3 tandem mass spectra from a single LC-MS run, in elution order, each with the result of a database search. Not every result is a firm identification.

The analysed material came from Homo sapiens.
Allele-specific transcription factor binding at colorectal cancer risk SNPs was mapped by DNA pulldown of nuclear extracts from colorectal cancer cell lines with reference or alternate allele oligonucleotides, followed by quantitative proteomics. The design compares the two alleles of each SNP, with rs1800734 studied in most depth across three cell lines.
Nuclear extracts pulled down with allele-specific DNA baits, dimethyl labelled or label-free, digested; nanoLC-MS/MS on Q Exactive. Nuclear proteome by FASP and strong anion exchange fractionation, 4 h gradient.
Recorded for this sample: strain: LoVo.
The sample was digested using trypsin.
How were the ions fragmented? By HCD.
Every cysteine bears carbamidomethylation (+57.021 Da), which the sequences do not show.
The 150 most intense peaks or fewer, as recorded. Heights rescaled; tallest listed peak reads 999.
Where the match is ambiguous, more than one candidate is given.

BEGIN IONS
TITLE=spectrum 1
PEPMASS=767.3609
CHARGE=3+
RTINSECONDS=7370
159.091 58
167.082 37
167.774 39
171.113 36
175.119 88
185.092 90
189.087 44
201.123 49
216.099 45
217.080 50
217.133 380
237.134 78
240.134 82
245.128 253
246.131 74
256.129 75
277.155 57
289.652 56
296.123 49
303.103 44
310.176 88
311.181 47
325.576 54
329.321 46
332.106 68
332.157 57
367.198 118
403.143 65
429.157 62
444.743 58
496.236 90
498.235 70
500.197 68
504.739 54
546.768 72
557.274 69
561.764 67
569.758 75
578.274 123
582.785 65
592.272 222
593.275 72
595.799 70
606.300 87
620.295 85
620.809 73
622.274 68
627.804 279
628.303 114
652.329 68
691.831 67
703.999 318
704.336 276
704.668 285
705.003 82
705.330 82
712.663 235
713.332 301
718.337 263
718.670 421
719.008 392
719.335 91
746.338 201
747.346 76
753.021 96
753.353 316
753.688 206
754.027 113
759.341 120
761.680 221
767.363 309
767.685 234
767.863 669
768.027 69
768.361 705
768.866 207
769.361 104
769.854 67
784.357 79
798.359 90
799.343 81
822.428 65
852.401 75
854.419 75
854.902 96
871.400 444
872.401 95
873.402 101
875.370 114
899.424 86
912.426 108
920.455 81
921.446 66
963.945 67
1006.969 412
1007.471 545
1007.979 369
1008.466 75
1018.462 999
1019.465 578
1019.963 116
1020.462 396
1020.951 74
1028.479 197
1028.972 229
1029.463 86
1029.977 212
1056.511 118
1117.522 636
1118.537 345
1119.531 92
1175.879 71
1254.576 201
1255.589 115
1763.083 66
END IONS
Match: (carb)-FPSEDAVEKHVFSANTMGYK
Conf.: more likely than not
Close rivals: FPSEDAVEK(carb)HVFSANTMGYK (less likely)
Positional isomers that this scan does not fully resolve.
From protein: E3 SUMO-protein ligase ZNF451 (ZNF451, Q9Y4E5)
Observed mass: 2299.061 Da
Fragment matches for the first candidate: 310.176 y2 | 332.106 internal SED | 367.198 y3 | 403.143 internal SEDA | 429.157 internal PSED | 498.235 y4 | 500.197 internal PSEDA | 592.272 b10++ | 627.804 y11++ | 628.303 y11++ 13C | 703.999 y19+++ | 704.336 y19+++ 13C | 704.668 y19+++ 13C2 | 705.003 y19+++ 13C3 | 713.332 y6 | 761.680 precursor-NH3+++ | 767.363 precursor+++ | 784.357 y7 | 871.400 y8 | 872.401 y8 13C | 873.402 y8 13C2 | 1006.969 y18++ | 1007.471 y18++ 13C | 1007.979 y18++ 13C2 | 1018.462 y9 | 1019.465 y9 13C | 1020.462 y9 13C2 | 1028.479 b9-H2O | 1117.522 y10 | 1254.576 y11 | 1255.589 y11 13C

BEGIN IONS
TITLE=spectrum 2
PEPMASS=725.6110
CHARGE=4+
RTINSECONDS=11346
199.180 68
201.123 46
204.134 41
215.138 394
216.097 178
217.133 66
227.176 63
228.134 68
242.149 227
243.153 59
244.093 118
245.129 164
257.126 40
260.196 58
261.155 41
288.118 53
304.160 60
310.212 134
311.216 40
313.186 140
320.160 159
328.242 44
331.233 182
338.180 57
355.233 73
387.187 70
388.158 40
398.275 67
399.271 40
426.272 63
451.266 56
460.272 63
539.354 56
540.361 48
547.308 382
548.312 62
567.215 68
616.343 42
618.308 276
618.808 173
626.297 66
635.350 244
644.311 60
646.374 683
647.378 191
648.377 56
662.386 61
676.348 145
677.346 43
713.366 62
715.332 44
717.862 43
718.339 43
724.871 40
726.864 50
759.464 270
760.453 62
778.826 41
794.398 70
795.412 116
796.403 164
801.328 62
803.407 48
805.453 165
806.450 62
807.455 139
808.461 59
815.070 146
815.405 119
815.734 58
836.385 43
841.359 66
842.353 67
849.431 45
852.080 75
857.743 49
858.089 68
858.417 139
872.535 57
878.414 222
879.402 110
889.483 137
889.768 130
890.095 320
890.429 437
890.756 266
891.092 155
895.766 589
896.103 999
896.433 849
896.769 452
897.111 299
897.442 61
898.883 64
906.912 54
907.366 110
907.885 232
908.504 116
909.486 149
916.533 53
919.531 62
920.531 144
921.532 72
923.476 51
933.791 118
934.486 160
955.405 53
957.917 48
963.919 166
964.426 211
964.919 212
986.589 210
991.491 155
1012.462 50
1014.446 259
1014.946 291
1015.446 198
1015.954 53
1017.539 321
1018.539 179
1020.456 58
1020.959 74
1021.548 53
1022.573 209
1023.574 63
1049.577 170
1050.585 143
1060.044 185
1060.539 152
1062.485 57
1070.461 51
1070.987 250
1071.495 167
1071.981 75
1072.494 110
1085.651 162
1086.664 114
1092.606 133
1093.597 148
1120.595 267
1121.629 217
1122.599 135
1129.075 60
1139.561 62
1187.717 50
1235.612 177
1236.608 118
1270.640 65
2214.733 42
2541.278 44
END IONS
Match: TLNEGEHSSVQCFSHTVNLIVSEAIK
Conf.: almost certain
Monoisotopic mass: 2898.4182 Da
Error: -1.1 ppm
From protein: Zinc finger BED domain-containing protein 4 (ZBED4, O75132)
Observed mass: 2898.415 Da
Fragment matches: 215.138 b2 | 260.196 y2 | 288.118 internal SEA | 331.233 y3 | 338.180 internal HTV | 387.187 internal VSEA | 460.272 y4 | 547.308 y5 | 548.312 y5 13C | 646.374 y6 | 647.378 y6 13C | 648.377 y6 13C2 | 662.386 y12++ | 759.464 y7 | 857.743 y23+++ | 872.535 y8 | 895.766 y24+++ | 896.103 y24+++ 13C | 896.433 y24+++ 13C2 | 896.769 y24+++ 13C3 | 898.883 b16-H2O++ | 907.885 b16++ | 923.476 y16++ | 955.405 b9 | 986.589 y9 | 1014.446 b18++ | 1014.946 b18++ 13C | 1015.446 b18++ 13C2 | 1015.954 b18++ 13C3 | 1060.044 y19++ | 1060.539 y19++ 13C | 1062.485 b19-NH3++ | 1070.987 b19++ | 1071.495 b19++ 13C | 1085.651 y10

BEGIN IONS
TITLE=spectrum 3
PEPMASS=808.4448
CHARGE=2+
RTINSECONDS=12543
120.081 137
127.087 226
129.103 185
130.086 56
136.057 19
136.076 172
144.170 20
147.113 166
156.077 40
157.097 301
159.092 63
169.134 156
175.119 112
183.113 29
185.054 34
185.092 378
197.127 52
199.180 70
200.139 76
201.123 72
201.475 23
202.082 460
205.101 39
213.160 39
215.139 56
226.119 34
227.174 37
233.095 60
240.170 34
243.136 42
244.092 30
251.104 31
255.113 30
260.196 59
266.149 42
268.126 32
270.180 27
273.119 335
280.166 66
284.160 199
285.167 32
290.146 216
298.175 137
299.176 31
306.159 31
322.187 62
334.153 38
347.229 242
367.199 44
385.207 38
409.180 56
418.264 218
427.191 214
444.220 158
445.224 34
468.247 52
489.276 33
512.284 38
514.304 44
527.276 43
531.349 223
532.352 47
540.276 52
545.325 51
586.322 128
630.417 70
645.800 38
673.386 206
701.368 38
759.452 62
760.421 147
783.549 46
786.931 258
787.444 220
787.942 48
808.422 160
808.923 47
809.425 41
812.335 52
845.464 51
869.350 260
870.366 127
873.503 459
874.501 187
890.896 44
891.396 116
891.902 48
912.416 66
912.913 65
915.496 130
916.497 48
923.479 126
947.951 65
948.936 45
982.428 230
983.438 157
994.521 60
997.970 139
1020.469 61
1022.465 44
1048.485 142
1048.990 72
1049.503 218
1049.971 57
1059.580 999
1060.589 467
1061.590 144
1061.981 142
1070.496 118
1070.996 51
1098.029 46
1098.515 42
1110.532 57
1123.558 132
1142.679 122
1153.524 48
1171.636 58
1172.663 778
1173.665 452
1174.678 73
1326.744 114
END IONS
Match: SNAK(carb)LWNEVLASLK
Conf.: almost certain
Monoisotopic mass: 1614.8730 Da
Error: +1.3 ppm
From protein: E3 ubiquitin-protein ligase UHRF1 (UHRF1, Q96T88)
Observed mass: 1614.875 Da
Fragment matches: 129.103 y1-H2O | 130.086 y1-NH3 | 147.113 y1 | 159.092 imm. W | 185.054 b2-NH3 | 202.082 b2 | 260.196 y2 | 273.119 b3 | 347.229 y3 | 418.264 y4 | 427.191 b4-NH3 | 444.220 b4 | 445.224 b4 13C | 531.349 y5 | 532.352 y5 13C | 540.276 b5-NH3 | 630.417 y6 | 759.452 y7 | 873.503 y8 | 874.501 y8 13C | 1059.580 y9 | 1060.589 y9 13C | 1061.590 y9 13C2 | 1172.663 y10 | 1173.665 y10 13C | 1174.678 y10 13C2 | 1326.744 y11-NH3